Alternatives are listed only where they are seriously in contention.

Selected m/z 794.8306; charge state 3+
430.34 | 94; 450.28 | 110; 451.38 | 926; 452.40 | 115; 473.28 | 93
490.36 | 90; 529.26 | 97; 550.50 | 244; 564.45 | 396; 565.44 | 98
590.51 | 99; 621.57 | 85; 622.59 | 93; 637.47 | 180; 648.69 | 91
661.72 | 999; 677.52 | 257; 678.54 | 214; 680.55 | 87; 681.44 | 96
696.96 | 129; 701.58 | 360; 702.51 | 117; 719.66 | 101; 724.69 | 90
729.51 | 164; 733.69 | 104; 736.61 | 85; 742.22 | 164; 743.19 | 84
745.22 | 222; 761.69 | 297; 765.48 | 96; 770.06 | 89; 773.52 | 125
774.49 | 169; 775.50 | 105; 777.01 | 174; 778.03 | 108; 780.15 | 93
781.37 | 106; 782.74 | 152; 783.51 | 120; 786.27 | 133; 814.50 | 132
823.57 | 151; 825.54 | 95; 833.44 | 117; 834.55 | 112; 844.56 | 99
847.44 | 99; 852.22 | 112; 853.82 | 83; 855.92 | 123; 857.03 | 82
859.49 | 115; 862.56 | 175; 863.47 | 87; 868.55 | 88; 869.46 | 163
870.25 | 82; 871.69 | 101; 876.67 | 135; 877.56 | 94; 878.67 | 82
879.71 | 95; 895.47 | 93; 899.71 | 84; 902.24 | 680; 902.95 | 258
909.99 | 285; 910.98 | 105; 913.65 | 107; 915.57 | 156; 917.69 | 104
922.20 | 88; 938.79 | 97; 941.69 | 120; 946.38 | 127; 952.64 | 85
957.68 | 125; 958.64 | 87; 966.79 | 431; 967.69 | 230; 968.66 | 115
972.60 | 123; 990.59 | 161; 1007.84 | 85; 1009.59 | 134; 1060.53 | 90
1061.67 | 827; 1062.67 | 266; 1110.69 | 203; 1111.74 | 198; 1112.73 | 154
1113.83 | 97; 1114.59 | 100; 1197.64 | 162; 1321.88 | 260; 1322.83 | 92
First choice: (tmtpro)-QMLISLAPPVLTLHLK(tmtpro), probability 99%
Bond coverage: 8 of 15; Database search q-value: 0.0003; Protein: Ubiquitin carboxyl-terminal hydrolase 16 (USP16, Q9Y5T5); Protein positions: 683-698; Organism: Homo sapiens; Order taken from the database: Q1-L3, I4-L6, P8-L11
Fragment ions: 451.38 is y1, 564.45 is y2, 701.58 is y3, 814.50 is y4, 915.57 is y5, 1321.88 is y9, 661.72 is y9^2, 696.96 is y10^2, 853.82 is y13^2, 677.52 is b3, 990.59 is b6, 1061.67 is b7, 966.79 is b15^2, 773.52 is b4-NH3, 972.60 is b6-H2O, 452.40 is y1 13C, 565.44 is y2 13C, 702.51 is y3 13C, 1062.67 is b7 13C, 1322.83 is y9 13C

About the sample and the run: The sample analysed here came from Homo sapiens. Sample conditions: strain: HEK293T; material: cultured cells; extract: AHA-labelled newly synthesized proteins, streptavidin enrichment. Proteins were proteolysed with trypsin. The fragmentation method was CID, and the measurements were made on Orbitrap Fusion Lumos. MS2 resolution: low (0.5 m/z tolerance).